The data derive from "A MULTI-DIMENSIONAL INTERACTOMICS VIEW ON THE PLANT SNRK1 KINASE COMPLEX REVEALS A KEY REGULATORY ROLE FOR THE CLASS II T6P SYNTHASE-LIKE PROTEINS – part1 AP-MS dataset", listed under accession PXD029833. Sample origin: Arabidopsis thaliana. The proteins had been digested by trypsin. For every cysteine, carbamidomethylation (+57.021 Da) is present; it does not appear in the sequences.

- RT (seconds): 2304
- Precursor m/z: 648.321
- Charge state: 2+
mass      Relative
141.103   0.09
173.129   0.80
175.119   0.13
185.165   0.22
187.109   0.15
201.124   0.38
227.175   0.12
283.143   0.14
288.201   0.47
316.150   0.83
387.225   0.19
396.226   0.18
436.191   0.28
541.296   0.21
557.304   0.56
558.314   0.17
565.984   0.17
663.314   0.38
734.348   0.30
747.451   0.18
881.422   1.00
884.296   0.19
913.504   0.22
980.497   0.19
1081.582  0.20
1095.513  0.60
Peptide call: SIDVFAVQCEK
Match confidence: confident, 99%
Mods: only the fixed ones
Monoisotopic mass: 1294.6227 Da
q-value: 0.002
Order taken from the database: S1-I2, V7-Q8, C9-K11
Matched peaks: y7 881.42 | b3 316.15 | a2 173.13 | y9 1095.51 | y5 663.31 | b2 201.12 | y6 734.35 | y3 436.19 | y8 980.50